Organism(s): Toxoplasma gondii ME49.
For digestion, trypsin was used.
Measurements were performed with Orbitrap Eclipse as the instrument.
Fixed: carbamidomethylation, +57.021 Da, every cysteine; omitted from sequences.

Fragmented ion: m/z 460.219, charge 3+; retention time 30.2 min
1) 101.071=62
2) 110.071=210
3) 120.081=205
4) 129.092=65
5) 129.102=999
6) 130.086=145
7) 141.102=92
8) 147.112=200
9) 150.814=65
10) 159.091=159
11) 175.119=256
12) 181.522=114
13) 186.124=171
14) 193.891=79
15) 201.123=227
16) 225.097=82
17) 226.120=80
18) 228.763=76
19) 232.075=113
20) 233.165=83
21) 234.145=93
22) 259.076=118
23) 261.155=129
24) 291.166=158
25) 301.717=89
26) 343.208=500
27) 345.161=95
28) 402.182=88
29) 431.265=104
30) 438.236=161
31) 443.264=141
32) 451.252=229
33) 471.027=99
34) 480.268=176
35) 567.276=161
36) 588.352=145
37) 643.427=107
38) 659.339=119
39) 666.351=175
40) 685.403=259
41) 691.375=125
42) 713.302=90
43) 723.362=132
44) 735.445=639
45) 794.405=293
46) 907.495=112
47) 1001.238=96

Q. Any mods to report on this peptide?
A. No modification to report.

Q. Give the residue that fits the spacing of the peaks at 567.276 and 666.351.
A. The two peaks differ by 99.075; this matches valine (V), residue mass 99.068.

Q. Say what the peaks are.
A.
  147.112 y1
  234.145 y2
  291.166 y3
  438.236 y4
  567.276 y5
  666.351 y6
  723.362 y7
  713.302 b7
  129.102 y1-H2O
  130.086 y1-NH3
  110.071 H immonium
  120.081 F immonium

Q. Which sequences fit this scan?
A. GCSHTIGVEFGSK [99%]

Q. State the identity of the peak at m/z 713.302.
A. The ion b7 accounts for m/z 713.302: the first 7 residues (GCSHTIG), charge 1+.

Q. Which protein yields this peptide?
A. Ras family protein (TGME49_257340, A0A125YZS9), residues 42 to 54.